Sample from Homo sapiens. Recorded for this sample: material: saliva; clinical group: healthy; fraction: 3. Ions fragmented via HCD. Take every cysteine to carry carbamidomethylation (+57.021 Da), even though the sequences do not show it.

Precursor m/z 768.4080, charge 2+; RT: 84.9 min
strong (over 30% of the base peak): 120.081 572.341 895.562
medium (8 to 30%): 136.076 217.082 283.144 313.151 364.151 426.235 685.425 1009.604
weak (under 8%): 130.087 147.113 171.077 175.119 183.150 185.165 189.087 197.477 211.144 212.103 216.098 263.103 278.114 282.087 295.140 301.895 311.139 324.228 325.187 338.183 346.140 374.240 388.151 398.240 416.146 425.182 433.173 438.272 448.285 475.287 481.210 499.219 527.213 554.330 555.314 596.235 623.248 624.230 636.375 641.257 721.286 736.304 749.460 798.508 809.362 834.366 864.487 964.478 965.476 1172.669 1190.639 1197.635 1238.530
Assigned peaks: 572.341 = y5+, 895.562 = y8+, 120.081 = immonium F, 364.151 = b3+, 217.082 = b2+, 1009.604 = y9+, 685.425 = y6+, 136.076 = immonium Y, 313.151 = internal-PTN, 283.144 = internal-FY-CO, 426.235 = internal-IPTN, 211.144 = internal-PL, 554.330 = y5-H2O+, 624.230 = b5-NH3+, 311.139 = internal-FY, 278.114 = internal-YN, 425.182 = internal-FYN, 183.150 = internal-PL-CO, 216.098 = internal-TN, 325.187 = internal-NPL, 374.240 = y3+, 798.508 = y7+, 1172.669 = y10+, 147.113 = y1+, 499.219 = a4+, 555.314 = y5-NH3+, 527.213 = b4+, 438.272 = internal-NPLI, 965.476 = b8+ iso1, 964.478 = b8+, 189.087 = a2+, 475.287 = y4+, 448.285 = y8++, 636.375 = internal-PLIPTN, 641.257 = b5+, 295.140 = internal-PTN-H2O, 324.228 = internal-PLI, 212.103 = internal-NP, 130.087 = y1-NH3+, 721.286 = b6-NH3+, 834.366 = b7-NH3+, 346.140 = b3-H2O+, 263.103 = internal-DF, 623.248 = b5-H2O+
Top candidate: TDFYNPLIPTNIK, firm, 99%
PTMs: none | Molecular formula: C72H110N16O21 | Error: -1.1 ppm | Cleavages seen: 10 of 12 | Order not shown by the fragments: T1-D2, N11-I12